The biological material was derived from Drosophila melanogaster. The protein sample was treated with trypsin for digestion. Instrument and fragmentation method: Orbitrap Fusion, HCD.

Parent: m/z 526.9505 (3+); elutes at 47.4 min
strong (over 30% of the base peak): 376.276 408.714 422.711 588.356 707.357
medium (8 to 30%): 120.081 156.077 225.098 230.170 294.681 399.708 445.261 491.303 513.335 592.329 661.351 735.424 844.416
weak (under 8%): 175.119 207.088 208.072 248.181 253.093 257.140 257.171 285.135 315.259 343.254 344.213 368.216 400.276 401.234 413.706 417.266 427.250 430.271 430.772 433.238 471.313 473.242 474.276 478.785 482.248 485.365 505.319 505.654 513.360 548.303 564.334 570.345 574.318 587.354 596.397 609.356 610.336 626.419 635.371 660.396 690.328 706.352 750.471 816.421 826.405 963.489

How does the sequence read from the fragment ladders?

Precursor (3+) at m/z 526.9505: neutral mass 1577.830 Da.

y ions: C-terminus first, starting mass water plus a proton (19.018):
y1 376.276: +357.258 = K(+229.16)
y2 491.303: +115.027 = D
y3 588.356: +97.053 = P
y4 735.424: +147.068 = F
MH+ - last y ion: 843.41 = residues not identified by this step

The b series is read from the N-terminus and starts from a proton (1.007):
b1 344.213: +343.206 = N with the terminal +229.16
b2 445.261: +101.048 = T
b3 592.329: +147.068 = F
b4 707.357: +115.028 = D
b5 844.416: +137.059 = H

Match: (+229.16)-NTFDHFPDK(+229.16), calculated mass 1577.824 Da.

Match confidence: 99%
Labelled peaks: y(1) = 376.276; y(2) = 491.303; y(3) = 588.356; y(3)^2 = 294.681; y(4) = 735.424; y(4)^2 = 368.216; b(1) = 344.213; b(2) = 445.261; b(3) = 592.329; b(4) = 707.357; b(5) = 844.416; b(5)^2 = 422.711; y(2)-NH3 = 474.276; y(3)-H2O = 570.345; b(2)-H2O = 427.250; b(3)-H2O = 574.318; b(4)-NH3 = 690.328; b(5)-H2O = 826.405; b(5)-H2O^2 = 413.706; a(2) = 417.266; a(3) = 564.334; a(5) = 816.421; DH-CO internal = 225.098; DH internal = 253.093; HF-CO internal = 257.140; HF internal = 285.135; imm F = 120.081; cleaved tag = 230.170